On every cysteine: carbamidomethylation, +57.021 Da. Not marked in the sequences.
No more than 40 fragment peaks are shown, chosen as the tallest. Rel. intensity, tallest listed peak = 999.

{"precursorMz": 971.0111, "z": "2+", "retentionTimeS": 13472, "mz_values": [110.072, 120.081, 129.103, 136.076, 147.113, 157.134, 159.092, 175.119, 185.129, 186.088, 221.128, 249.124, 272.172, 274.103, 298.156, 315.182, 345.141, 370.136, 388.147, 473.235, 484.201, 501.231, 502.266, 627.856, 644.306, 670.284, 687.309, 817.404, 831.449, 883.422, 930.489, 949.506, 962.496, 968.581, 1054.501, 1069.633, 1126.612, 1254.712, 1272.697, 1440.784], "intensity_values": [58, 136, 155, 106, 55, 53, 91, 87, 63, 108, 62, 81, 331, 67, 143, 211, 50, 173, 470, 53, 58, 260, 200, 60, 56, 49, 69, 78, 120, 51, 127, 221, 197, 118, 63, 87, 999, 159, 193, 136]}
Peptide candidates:
  (carb)-AASDIWKPVLSIDTEPR: firm
PTMs: carbamylation on the N-terminus; Molecular formula: C86H137N23O28; Mass error: +3.8 ppm; Cleavages seen: 10 of 16; Neutral mass: 1940.008 Da
Identified fragments: {"159.09": "imm. W", "175.12": "y1", "186.09": "b2", "272.17": "y2", "274.10": "int ASD", "315.18": "int WK", "370.14": "b4-H2O", "388.15": "b4", "473.24": "a5", "501.23": "b5", "502.27": "y4", "627.86": "y11^2", "687.31": "b6", "817.40": "y7", "930.49": "y8", "962.50": "prec-NH3^2", "1126.61": "y10", "1254.71": "y11", "1440.78": "y12"}

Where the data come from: This one is from Homo sapiens. Conditions of this sample: material: cell line; strain: KURAMOCHI. Proteins were cut into peptides with trypsin. The fragments were produced by HCD.